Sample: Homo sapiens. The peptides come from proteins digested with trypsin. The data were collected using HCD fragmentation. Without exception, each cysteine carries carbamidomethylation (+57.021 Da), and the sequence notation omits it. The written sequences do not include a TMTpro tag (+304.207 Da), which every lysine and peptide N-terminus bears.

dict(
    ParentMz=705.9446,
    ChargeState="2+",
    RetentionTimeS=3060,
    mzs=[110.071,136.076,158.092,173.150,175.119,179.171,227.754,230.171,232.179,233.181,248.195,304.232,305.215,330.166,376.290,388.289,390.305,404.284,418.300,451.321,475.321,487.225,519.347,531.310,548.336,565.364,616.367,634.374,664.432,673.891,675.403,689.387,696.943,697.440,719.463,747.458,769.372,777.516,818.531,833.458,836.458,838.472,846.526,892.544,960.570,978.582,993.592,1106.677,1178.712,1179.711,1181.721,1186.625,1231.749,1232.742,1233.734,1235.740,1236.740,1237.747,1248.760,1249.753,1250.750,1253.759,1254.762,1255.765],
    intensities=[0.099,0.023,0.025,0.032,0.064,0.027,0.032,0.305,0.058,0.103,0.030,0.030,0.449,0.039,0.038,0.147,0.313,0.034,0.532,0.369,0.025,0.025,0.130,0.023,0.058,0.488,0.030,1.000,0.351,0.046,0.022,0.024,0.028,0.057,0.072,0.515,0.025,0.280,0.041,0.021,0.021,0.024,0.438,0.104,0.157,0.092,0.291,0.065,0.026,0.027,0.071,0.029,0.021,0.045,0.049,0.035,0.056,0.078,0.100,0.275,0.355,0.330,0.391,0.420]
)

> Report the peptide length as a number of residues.
It contains 7 residues.

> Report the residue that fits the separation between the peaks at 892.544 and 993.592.
Measured gap 101.048 versus residue mass 101.048: a match to threonine (T).

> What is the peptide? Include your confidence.
ITDIVNK, 99%

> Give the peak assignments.
tag ion 305.215, int TDI 330.166, a1 390.305, b1 418.300, y1 451.321, b2 519.347, y2-17 548.336, y2 565.364, b3-18 616.367, b3 634.374, y3 664.432, p-18^2 696.943, a4 719.463, b4 747.458, y4 777.516, a5 818.531, b5 846.526, y5 892.544, b6 960.570, y6 993.592